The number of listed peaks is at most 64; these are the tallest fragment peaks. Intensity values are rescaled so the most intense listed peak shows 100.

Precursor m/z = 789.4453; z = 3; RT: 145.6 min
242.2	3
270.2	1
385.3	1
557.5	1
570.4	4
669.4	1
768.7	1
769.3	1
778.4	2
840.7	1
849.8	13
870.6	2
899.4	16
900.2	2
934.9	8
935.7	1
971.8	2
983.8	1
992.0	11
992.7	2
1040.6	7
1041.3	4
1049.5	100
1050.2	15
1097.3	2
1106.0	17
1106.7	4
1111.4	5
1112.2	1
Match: [Carbamidomethyl]-VLDNAVEELELITGQKPLVTK
Match probability: 85%
Modified residues: carbamidomethylation on the N-terminus; Precursor mass error: +1.5 ppm; Explained intensity: 80%; Bond coverage: 9 of 20; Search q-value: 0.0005; Protein match: Large ribosomal subunit protein uL5 (rplE, A6QJ80); Residues: 49-69; Precursor neutral mass: 2365.314 Da
Fragment annotation: 1049.5 y19^2+; 1106.0 y20^2+; 899.4 y16^2+; 849.8 y15^2+; 992.0 y18^2+; 934.9 y17^2+; 1040.6 b9; 570.4 b5; 242.2 a2; 870.6 y8; 557.5 y5; 385.3 b3; 669.4 b6

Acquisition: organism=Staphylococcus aureus subsp. aureus str. Newman. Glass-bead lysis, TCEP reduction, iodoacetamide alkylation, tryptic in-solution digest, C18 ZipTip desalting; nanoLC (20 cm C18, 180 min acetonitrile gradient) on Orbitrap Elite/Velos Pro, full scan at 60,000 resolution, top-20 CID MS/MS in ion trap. The proteins were cleaved with trypsin. Peptide fragmentation: CID. The fragment scans are low resolution (about ±0.5 m/z).